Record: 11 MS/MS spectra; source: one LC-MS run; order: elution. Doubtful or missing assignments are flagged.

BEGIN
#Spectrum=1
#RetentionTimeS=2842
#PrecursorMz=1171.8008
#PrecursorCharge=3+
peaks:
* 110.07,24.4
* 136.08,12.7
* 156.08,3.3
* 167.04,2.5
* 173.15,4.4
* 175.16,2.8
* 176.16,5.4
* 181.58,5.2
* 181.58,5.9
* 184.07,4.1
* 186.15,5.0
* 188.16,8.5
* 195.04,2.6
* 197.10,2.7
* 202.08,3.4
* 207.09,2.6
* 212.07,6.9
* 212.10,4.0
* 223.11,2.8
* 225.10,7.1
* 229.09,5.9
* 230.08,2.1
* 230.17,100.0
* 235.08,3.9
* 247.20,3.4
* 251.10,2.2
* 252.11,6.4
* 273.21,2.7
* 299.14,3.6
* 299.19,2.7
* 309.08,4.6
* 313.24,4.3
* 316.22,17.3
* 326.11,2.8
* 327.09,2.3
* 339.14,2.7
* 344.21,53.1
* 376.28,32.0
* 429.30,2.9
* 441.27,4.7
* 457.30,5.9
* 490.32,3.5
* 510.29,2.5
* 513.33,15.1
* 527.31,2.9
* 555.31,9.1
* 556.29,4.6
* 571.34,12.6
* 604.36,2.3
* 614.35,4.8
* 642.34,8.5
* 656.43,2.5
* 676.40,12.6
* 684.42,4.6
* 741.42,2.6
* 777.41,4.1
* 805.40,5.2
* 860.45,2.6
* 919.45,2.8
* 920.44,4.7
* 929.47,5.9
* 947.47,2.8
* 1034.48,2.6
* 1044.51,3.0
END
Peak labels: 110.07 imm. H, 136.08 imm. Y, 184.07 internal NS-H2O, 197.10 internal SH-CO, 202.08 internal NS, 207.09 internal SH-H2O, 212.10 internal PN, 223.11 internal SY-CO, 225.10 internal SH, 229.09 internal NN, 230.08 internal NN[Deamidated], 230.17 intact tag, 251.10 internal SY, 252.11 internal HN, 299.14 internal PNS, 316.22 a1+, 339.14 internal SHN, 344.21 b1+, 376.28 y1+, 441.27 b2+, 513.33 y2+, 527.31 a3+, 555.31 b3+, 614.35 a4+, 642.34 b4+, 676.40 y3+, 777.41 a5+, 805.40 b5+, 860.45 y5-H2O+, 919.45 b6+, 947.47 y6-H2O+, 1034.48 b7+
Proposed sequence: [TMT6plex]-NPNSYNN[Deamidated]NNNM[Oxidation]NS[Phospho]Y[Phospho]YSHNSSDYHK[TMT6plex]
Match confidence: 20%
Could also be: [TMT6plex]-NPNSYNNNNNM[Oxidation]NSYYS[Phospho]HNSS[Phospho]DYHK[TMT6plex] selected as M+1 (confidence 10%); [TMT6plex]-NPNSYN[Deamidated]NNNNM[Oxidation]NS[Phospho]Y[Phospho]YSHNSSDYHK[TMT6plex] (confidence 10%); [TMT6plex]-NPNSYNNNNNM[Oxidation]NSYY[Phospho]SHNSS[Phospho]DYHK[TMT6plex] selected as M+1 (confidence 5%); something else (confidence 55%)

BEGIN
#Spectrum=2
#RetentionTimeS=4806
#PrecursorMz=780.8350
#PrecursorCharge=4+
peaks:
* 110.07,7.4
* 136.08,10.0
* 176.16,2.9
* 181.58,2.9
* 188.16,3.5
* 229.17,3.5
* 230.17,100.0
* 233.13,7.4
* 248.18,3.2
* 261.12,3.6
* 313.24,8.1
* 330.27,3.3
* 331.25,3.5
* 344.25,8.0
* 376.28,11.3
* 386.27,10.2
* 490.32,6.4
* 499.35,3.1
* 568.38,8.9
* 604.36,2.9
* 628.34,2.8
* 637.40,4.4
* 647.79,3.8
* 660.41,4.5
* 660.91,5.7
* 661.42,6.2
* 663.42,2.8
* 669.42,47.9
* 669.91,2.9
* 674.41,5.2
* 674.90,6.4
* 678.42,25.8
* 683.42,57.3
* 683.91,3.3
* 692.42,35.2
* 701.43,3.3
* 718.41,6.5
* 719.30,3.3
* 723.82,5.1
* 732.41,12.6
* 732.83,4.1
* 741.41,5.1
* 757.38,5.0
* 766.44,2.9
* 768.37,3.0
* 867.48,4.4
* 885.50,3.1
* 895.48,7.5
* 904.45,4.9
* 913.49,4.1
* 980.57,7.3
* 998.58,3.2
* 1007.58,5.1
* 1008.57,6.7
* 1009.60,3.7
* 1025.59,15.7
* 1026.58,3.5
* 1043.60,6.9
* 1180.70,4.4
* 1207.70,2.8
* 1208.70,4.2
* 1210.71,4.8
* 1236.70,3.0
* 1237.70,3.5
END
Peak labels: -
Proposed sequence: no peptide assigned

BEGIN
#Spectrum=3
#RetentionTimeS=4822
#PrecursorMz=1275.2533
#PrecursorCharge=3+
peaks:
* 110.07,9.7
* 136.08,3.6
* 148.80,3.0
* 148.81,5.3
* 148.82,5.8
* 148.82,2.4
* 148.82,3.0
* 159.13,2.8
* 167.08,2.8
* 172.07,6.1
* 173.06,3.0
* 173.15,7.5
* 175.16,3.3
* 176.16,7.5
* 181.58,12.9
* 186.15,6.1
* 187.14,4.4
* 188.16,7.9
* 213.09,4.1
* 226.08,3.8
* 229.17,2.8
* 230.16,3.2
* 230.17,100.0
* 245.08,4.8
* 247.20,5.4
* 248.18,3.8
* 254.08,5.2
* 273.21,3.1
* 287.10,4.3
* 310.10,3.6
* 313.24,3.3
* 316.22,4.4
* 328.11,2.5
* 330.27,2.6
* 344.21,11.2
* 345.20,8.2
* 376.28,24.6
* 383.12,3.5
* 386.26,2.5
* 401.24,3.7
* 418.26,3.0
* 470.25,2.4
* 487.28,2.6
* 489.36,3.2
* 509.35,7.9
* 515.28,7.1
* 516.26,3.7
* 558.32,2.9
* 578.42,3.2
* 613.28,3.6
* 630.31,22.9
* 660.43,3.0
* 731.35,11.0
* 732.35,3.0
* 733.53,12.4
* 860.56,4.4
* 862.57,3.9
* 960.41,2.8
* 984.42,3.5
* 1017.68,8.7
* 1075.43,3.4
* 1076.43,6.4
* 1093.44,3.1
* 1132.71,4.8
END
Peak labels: 230.17 intact tag, 287.10 internal GND, 316.22 a1+, 344.21 b1+, 376.28 y1+, 401.24 b2+, 487.28 a3+, 509.35 y5++, 515.28 b3+, 613.28 b4-NH3+, 630.31 b4+, 731.35 b5+, 733.53 y2+, 960.41 b7-H2O+, 1017.68 y5+, 1075.43 b8-H2O+, 1076.43 b8-H2O+ isotope, 1093.44 b8+, 1132.71 y6+
Proposed sequence: [TMT6plex]-NGNDTC[Carbamidomethyl]SDEMNGDET[Phospho]INGNETIN[Deamidated]GNIK[TMT6plex]K[TMT6plex] selected as M+1
Match confidence: 85%
Could also be: something else (confidence 15%)

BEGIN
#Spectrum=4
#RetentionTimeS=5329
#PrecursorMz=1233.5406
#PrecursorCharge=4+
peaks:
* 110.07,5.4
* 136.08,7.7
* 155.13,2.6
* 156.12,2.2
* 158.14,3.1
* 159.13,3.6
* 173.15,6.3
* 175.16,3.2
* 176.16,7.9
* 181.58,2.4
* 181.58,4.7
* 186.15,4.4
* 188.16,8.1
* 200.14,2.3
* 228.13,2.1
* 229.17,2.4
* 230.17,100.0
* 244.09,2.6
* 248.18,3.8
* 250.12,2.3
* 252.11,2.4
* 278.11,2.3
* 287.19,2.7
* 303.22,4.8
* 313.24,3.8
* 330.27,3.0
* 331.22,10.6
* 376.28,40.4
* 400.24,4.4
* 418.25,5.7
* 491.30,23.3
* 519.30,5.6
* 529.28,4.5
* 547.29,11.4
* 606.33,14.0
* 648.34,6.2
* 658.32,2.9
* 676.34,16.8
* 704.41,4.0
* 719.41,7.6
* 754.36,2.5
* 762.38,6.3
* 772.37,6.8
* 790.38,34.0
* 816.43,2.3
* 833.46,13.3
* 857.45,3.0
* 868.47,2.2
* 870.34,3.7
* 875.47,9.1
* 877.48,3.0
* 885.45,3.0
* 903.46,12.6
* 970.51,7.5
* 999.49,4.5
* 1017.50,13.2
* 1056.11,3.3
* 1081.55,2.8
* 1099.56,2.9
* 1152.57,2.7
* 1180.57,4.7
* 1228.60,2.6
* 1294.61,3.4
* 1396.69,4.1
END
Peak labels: 110.07 imm. H, 136.08 imm. Y, 200.14 internal NI-CO, 228.13 internal NI, 230.17 intact tag, 244.09 internal EN, 250.12 internal NY-CO, 252.11 internal HN, 278.11 internal NY, 303.22 a1+, 331.22 b1+, 376.28 y1+, 400.24 b2-H2O+, 418.25 b2+, 491.30 y2+, 519.30 a3+, 529.28 b3-H2O+, 547.29 b3+, 606.33 y3+, 648.34 a4+, 658.32 b4-H2O+, 676.34 b4+, 719.41 y4+, 762.38 a5+, 772.37 b5-H2O+, 790.38 b5+, 816.43 y5-NH3+, 833.46 y5+, 875.47 a6+, 877.48 y11-H3PO4++, 885.45 b6-H2O+, 903.46 b6+, 970.51 y6+, 999.49 b7-H2O+, 1017.50 b7+, 1056.11 y12-H3PO4++, 1081.55 y7-H2O+, 1099.56 y7+, 1152.57 a8+, 1180.57 b8+, 1228.60 y8+, 1294.61 b9+, 1396.69 y10-H3PO4+
Proposed sequence: [TMT6plex]-TSEENINYNS[Phospho]NNS[Phospho]NENS[Phospho]VQDK[TMT6plex]K[TMT6plex]S[Phospho]VEEHNIDDK[TMT6plex]
Match confidence: 90%

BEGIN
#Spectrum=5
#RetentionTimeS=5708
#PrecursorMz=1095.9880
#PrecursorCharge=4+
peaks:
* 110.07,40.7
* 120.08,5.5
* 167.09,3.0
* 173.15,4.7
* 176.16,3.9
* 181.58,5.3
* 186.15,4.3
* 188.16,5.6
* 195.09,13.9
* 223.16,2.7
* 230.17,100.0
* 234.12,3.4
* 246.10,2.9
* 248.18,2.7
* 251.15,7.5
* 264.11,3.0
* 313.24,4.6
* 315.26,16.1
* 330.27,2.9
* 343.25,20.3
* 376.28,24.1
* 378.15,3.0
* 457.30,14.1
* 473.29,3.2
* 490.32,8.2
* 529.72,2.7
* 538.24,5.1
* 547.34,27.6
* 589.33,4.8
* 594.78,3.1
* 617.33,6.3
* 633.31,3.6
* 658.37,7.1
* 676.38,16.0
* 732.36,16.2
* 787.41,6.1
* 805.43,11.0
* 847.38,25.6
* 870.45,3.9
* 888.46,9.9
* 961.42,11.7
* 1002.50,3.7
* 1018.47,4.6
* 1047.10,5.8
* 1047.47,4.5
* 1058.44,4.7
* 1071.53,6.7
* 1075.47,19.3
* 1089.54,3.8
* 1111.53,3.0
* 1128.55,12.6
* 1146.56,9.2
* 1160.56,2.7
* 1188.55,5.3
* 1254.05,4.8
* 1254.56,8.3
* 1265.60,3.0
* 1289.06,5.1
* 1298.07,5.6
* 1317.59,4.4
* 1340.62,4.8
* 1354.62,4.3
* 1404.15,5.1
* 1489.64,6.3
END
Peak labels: 110.07 imm. H, 120.08 imm. F, 167.09 internal HG-CO, 195.09 internal HG, 223.16 internal LH-CO, 230.17 intact tag, 251.15 internal LH, 315.26 a1+, 343.25 b1+, 376.28 y1+, 457.30 b2+, 473.29 y2-NH3+, 490.32 y2+, 547.34 y3+, 589.33 a3+, 617.33 b3+, 658.37 y4-H2O+, 676.38 y4+, 732.36 b4+, 787.41 y5-H2O+, 805.43 y5+, 847.38 b5+, 888.46 y6-H3PO4+, 961.42 b6+, 1002.50 y7-H3PO4+, 1047.47 a7+, 1058.44 b7-NH3+, 1075.47 b7+, 1089.54 y8-H3PO4+, 1146.56 y9-H3PO4+, 1160.56 a8+, 1188.55 b8+, 1254.05 b20++, 1254.56 b20++ isotope, 1317.59 b9+, 1489.64 b11+
Proposed sequence: [TMT6plex]-INC[Carbamidomethyl]DDNNLEGDSFNVANRNDS[Phospho]IVLHGSNT[Phospho]EEGNK[TMT6plex] selected as M+1
Match confidence: 75%
Could also be: [TMT6plex]-INC[Carbamidomethyl]DDNNLEGDSFNVANRNDS[Phospho]IVLHGS[Phospho]NTEEGNK[TMT6plex] selected as M+1 (confidence 15%); [TMT6plex]-INC[Carbamidomethyl]DDNNLEGDS[Phospho]FNVANRNDSIVLHGSNT[Phospho]EEGNK[TMT6plex] selected as M+1 (confidence 10%)
The site of the modification is ambiguous.

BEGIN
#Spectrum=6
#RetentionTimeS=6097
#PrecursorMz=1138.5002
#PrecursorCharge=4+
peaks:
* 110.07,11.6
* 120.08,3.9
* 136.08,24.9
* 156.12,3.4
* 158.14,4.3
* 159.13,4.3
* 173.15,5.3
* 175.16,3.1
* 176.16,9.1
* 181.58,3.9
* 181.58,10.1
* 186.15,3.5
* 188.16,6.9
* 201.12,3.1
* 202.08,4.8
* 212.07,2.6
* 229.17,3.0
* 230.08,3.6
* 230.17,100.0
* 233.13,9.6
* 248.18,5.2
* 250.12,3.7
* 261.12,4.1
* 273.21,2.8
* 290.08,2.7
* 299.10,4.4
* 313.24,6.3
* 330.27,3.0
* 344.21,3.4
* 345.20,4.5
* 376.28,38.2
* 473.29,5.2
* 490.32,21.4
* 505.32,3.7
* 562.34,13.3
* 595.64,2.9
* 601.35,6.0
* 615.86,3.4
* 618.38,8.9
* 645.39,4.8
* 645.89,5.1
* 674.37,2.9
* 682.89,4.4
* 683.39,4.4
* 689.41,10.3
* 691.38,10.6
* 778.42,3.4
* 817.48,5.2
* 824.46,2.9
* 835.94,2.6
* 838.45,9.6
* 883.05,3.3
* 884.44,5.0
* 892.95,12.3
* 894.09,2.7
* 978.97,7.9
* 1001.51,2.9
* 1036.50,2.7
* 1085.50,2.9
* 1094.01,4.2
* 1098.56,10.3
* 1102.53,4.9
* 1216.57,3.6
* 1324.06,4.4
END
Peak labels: 136.08 imm. Y, 230.17 intact tag, 376.28 y1+, 473.29 y2-NH3+, 490.32 y2+, 595.64 b10+++, 601.35 y3-NH3+, 618.38 y3+, 689.41 y4+, 778.42 b8++, 883.05 b18+++, 884.44 b10-NH3++, 892.95 b10++, 978.97 b12++, 1094.01 b14++, 1102.53 y8-H3PO4+, 1216.57 y9-H3PO4+, 1324.06 b18++
Proposed sequence: [TMT6plex]-K[TMT6plex]NERENYYNDGDN[Deamidated]DDDDDISNYLNDS[Phospho]NDAQNK[TMT6plex]
Match confidence: 45%
Could also be: [TMT6plex]-K[TMT6plex]NERENYYNDGDNDDDDDISNYLNDS[Phospho]NDAQNK[TMT6plex] selected as M+1 (confidence 45%); something else (confidence 10%)
A deamidated peptide is hard to tell from a heavier isotope of the unmodified one.

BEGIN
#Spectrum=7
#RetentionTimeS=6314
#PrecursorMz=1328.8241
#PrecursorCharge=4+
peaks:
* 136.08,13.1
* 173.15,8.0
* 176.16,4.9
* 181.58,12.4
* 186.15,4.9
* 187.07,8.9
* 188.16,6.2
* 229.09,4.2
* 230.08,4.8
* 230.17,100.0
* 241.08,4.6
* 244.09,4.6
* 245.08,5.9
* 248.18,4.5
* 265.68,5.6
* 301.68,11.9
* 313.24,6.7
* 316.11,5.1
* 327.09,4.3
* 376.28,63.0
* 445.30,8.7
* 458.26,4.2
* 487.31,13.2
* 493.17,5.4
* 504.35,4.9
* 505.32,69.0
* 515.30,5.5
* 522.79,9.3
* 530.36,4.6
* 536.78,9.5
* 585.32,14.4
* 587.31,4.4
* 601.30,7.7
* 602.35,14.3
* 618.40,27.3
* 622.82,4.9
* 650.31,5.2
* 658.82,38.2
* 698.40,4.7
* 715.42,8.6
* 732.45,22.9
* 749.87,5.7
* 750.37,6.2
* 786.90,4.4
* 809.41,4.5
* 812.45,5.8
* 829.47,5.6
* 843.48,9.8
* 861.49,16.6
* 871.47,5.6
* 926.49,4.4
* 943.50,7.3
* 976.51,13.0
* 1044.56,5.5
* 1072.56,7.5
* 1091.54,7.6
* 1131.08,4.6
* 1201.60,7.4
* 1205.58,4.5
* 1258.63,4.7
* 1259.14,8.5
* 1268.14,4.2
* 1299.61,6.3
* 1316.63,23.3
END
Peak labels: 136.08 imm. Y, 187.07 internal EG, 229.09 internal NN, 230.08 internal DN, 230.17 intact tag, 244.09 internal NE, 245.08 internal ED, 301.68 b3++, 316.11 internal DEA, 376.28 y1+, 445.30 internal SK[TMT6plex], 487.31 y2-H2O+, 505.32 y2+, 536.78 b7++, 585.32 b3-NH3+, 601.30 b8++, 602.35 b3+, 618.40 y3+, 650.31 b9-NH3++, 658.82 b9++, 698.40 b4-NH3+, 715.42 internal K[TMT6plex]IDE, 732.45 y4+, 749.87 b11-H3PO4++, 750.37 b11-H3PO4++ isotope, 812.45 b5-NH3+, 829.47 b5+, 843.48 y5-H2O+, 861.49 y5+, 926.49 b6-NH3+, 976.51 y6+, 1044.56 a7+, 1072.56 b7+, 1091.54 y7+, 1201.60 b8+, 1205.58 y8+, 1299.61 b9-NH3+, 1316.63 b9+
Proposed sequence: [TMT6plex]-TRDINNEEDIS[Phospho]FES[Phospho]SK[TMT6plex]IDEAEGEEYGEDGDNNDDENIEK[TMT6plex] selected as M+1
Match confidence: 35%
Could also be: [TMT6plex]-TRDINNEEDIS[Phospho]FESS[Phospho]K[TMT6plex]IDEAEGEEYGEDGDNNDDENIEK[TMT6plex] selected as M+1 (confidence 30%); [TMT6plex]-TRDINNEEDIS[Phospho]FESSK[TMT6plex]IDEAEGEEY[Phospho]GEDGDNNDDENIEK[TMT6plex] selected as M+1 (confidence 15%); [TMT6plex]-TRDINNEEDISFES[Phospho]S[Phospho]K[TMT6plex]IDEAEGEEYGEDGDNNDDENIEK[TMT6plex] selected as M+1 (confidence 5%); something else (confidence 15%)
The site of the modification is ambiguous.

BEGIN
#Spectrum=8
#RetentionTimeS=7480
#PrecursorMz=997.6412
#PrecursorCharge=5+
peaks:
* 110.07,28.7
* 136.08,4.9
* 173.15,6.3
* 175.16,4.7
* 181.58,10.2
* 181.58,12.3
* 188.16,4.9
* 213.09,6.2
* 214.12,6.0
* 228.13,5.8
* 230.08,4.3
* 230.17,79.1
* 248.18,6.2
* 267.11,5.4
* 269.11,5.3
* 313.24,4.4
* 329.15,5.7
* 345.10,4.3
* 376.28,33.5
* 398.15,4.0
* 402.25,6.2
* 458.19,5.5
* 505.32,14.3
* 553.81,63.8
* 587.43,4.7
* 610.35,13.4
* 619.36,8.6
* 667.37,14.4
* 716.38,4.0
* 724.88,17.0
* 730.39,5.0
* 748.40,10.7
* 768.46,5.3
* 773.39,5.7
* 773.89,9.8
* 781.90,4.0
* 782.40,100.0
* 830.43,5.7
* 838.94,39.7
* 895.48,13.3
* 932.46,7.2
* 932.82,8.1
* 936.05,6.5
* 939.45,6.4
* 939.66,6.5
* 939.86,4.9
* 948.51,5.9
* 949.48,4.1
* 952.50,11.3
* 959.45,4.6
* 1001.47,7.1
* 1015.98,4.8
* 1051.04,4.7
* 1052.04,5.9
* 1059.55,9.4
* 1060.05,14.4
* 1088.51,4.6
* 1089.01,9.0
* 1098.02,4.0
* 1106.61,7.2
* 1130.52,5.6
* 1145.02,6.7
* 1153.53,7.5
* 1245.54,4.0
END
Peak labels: 110.07 imm. H, 214.12 internal NV, 228.13 internal IN, 230.08 internal ND, 230.17 intact tag, 267.11 internal HE, 269.11 internal MH, 329.15 internal NVD, 345.10 internal NDD, 376.28 y1+, 398.15 internal MHE, 402.25 b3++, 458.19 internal DIND, 505.32 y2+, 553.81 b6++, 587.43 b1+, 610.35 b7++, 619.36 y3+, 667.37 b8++, 716.38 b9-NH3++, 724.88 b9++, 730.39 y4-H2O+, 748.40 y4+, 773.39 b10-H2O++, 773.89 b10-NH3++, 782.40 b10++, 830.43 b11-NH3++, 838.94 b11++, 895.48 b12++, 932.46 y6-H3PO4+, 952.50 b13++, 1051.04 b15-NH3++, 1059.55 b15++, 1060.05 b15++ isotope, 1106.61 b6+
Proposed sequence: [TMT6plex]-K[TMT6plex]SETSDINDDLINVDMHEFS[Phospho]NNEK[TMT6plex]DES[Phospho]S[Phospho]DENEK[TMT6plex]
Match confidence: 80%
Could also be: something else (confidence 20%)

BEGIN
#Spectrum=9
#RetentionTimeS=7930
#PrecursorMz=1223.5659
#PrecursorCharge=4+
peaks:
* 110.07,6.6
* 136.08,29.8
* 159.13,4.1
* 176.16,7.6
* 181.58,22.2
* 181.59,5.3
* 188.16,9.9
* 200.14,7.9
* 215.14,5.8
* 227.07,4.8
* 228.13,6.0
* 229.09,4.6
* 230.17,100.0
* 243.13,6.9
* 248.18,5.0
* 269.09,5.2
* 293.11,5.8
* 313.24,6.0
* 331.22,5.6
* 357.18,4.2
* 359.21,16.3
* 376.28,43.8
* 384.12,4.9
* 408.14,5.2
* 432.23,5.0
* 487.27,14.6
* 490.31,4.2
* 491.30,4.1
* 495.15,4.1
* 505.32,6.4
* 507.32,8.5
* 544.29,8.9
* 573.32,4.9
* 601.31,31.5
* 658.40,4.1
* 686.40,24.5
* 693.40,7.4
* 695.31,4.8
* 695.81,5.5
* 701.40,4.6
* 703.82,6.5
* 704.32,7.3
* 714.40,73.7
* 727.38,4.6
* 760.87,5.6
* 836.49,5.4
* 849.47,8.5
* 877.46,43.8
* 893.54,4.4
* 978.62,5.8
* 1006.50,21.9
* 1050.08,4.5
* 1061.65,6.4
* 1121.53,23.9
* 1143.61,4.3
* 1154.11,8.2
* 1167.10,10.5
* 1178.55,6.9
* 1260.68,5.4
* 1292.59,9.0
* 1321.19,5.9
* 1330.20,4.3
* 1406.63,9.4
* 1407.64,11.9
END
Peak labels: 136.08 imm. Y, 200.14 internal NI-CO, 215.14 internal IE-CO, 228.13 internal NI, 229.09 internal NN, 230.17 intact tag, 243.13 internal IE, 293.11 internal YE, 331.22 a1+, 357.18 internal NIE, 359.21 b1+, 376.28 y1+, 487.27 b2+, 507.32 y2+, 544.29 b3+, 573.32 a4+, 601.31 b4+, 686.40 a5+, 714.40 b5+, 849.47 a6+, 877.46 b6+, 978.62 y4+, 1006.50 b7+, 1061.65 y5-H3PO4+
Proposed sequence: [TMT6plex]-EQGGLYENGNNIEIVGEENIES[Phospho]DIS[Phospho]S[Phospho]K[TMT6plex]DT[Phospho]NK[TMT6plex]MK[TMT6plex]
Match confidence: 65%
Could also be: something else (confidence 35%)

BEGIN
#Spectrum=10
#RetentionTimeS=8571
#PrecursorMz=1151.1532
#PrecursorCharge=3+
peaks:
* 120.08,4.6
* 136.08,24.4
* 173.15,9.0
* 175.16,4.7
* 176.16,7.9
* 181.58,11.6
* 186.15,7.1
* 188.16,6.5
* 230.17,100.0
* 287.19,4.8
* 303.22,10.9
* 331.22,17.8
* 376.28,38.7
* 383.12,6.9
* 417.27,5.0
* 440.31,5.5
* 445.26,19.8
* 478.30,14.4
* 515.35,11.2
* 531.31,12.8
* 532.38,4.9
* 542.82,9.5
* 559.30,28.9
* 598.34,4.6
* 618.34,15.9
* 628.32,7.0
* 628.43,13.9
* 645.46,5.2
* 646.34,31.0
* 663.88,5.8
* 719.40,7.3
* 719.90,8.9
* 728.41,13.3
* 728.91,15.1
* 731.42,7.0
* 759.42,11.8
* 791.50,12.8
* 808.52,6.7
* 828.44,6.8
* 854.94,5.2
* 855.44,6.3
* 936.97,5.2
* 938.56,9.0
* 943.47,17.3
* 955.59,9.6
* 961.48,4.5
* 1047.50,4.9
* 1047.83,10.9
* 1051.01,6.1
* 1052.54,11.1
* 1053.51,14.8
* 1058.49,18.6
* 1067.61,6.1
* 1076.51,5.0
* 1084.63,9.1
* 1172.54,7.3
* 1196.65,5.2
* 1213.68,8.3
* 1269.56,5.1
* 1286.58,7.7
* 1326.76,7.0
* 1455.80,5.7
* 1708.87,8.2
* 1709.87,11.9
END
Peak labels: 120.08 imm. F, 136.08 imm. Y, 230.17 intact tag, 303.22 a1+, 331.22 b1+, 376.28 y1+, 417.27 a2+, 445.26 b2+, 478.30 y5++, 515.35 y2-NH3+, 531.31 a3+, 532.38 y2+, 542.82 y6++, 559.30 b3+, 598.34 y7-H2O++, 618.34 a4+, 628.32 b4-H2O+, 628.43 y3-NH3+, 645.46 y3+, 646.34 b4+, 663.88 y8++, 719.40 y9-H2O++, 719.90 y9-H2O++ isotope, 728.41 y9++, 728.91 y9++ isotope, 731.42 a5+, 759.42 b5+, 791.50 y4-NH3+, 808.52 y4+, 828.44 b6-H3PO4+, 938.56 y5-NH3+, 943.47 b7-H3PO4+, 955.59 y5+, 1058.49 b8-H3PO4+, 1067.61 y6-NH3+, 1084.63 y6+, 1172.54 b9-H3PO4+, 1196.65 y7-NH3+, 1213.68 y7+, 1286.58 b10-H3PO4+, 1326.76 y8+, 1455.80 y9+
Proposed sequence: [TMT6plex]-TNNSLS[Phospho]DDNNYS[Phospho]S[Phospho]DELEEFYLRK[TMT6plex]
Match confidence: 30%
Could also be: [TMT6plex]-TNNSLS[Phospho]DDNNY[Phospho]S[Phospho]SDELEEFYLRK[TMT6plex] (confidence 25%); [TMT6plex]-TNNSLSDDNNY[Phospho]S[Phospho]S[Phospho]DELEEFYLRK[TMT6plex] (confidence 20%); [TMT6plex]-TNNSLS[Phospho]DDNNY[Phospho]SS[Phospho]DELEEFYLRK[TMT6plex] (confidence 15%)
The site of the modification is ambiguous.

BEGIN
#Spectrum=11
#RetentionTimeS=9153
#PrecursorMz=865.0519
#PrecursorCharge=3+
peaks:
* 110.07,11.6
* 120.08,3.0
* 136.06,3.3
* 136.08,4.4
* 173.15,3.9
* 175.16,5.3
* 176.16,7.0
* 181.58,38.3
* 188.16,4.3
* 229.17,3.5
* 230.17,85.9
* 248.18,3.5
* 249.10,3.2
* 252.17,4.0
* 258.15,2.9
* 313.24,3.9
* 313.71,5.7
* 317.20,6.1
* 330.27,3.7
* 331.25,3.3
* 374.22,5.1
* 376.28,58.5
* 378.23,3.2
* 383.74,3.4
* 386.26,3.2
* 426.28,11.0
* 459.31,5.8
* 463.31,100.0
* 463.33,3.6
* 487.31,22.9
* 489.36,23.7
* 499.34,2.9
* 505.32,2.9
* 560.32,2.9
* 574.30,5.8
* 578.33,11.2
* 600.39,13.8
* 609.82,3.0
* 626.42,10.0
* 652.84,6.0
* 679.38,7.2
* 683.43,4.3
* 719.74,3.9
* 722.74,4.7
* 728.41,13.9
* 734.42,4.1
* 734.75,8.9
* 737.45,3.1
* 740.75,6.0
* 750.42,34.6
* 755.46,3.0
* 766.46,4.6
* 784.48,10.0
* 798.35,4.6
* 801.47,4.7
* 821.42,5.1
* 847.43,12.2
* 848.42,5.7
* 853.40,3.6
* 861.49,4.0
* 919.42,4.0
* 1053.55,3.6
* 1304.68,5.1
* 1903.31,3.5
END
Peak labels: 110.07 imm. H, 230.17 intact tag, 313.71 y3++, 317.20 b1+, 374.22 b2+, 376.28 y1+, 378.23 y4++, 459.31 a3+, 487.31 b3+, 489.36 y2+, 600.39 b4+, 626.42 y3+, 683.43 b5-H3PO4+, 737.45 y4-H2O+, 755.46 y4+, 784.48 b6-H3PO4+, 1053.55 y7-H3PO4+
Proposed sequence: [TMT6plex]-SGILT[Phospho]TLS[Phospho]S[Phospho]LS[Phospho]NDEHIK[TMT6plex]
Match confidence: 60%
Could also be: [TMT6plex]-SGILTT[Phospho]LS[Phospho]S[Phospho]LS[Phospho]NDEHIK[TMT6plex] (confidence 35%)
The site of the modification is ambiguous.

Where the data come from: Sample species: Plasmodium falciparum 3D7. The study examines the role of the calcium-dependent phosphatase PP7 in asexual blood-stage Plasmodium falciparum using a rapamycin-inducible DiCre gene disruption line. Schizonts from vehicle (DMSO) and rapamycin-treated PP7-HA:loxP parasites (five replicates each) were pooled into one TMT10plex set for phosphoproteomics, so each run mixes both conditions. Recorded for this sample: strain: 3D7 DiCre PP7-HA:loxP; material: schizonts (saponin-lysed parasite pellet); medium: RPMI 1640 with Albumax II in human erythrocytes; extract: SMOAC phosphopeptide enrichment, basic reversed-phase fractionation; tmt channels: vehicle (DMSO) vs rapamycin-induced PP7 disruption, 5 each; fraction: fraction 4. Protease for the digest: trypsin. Fragment spectra were generated by HCD and measured on Orbitrap Eclipse.